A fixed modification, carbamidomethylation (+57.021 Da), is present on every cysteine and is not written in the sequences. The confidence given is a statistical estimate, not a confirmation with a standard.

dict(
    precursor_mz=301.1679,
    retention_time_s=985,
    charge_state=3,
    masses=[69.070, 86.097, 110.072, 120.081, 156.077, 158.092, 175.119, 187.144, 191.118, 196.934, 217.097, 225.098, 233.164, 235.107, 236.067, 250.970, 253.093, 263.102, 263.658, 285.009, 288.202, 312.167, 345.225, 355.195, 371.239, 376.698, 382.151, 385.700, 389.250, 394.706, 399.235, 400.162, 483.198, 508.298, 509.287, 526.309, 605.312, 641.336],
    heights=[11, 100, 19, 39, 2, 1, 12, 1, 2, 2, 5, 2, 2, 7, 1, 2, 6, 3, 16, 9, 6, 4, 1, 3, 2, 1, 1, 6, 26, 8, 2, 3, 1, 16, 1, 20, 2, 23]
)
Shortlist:
1. IFDHTIR: 0.99
Modified residues: none | Theoretical neutral mass: 900.4818 Da | Error: +0.1 ppm | Matched intensity: 87% | Backbone bonds with an ion: 6 of 6 | Residues whose order the peaks leave open: none
Labelled peaks: 86.097 (immonium L/I) | 110.072 (immonium H) | 120.081 (immonium F) | 158.092 (y1-NH3) | 175.119 (y1) | 225.098 (internal DH-CO) | 233.164 (a2) | 235.107 (internal FD-CO) | 253.093 (internal DH) | 263.102 (internal FD) | 263.658 (y4^2+) | 288.202 (y2) | 312.167 (y5-H2O^2+) | 371.239 (y3-H2O) | 385.700 (y6-H2O^2+) | 389.250 (y3) | 394.706 (y6^2+) | 400.162 (internal FDH) | 508.298 (y4-H2O) | 509.287 (y4-NH3) | 526.309 (y4) | 641.336 (y5)

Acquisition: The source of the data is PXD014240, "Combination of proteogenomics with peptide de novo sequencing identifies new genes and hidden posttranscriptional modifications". The sample originates from Sordaria macrospora. Digested with trypsin.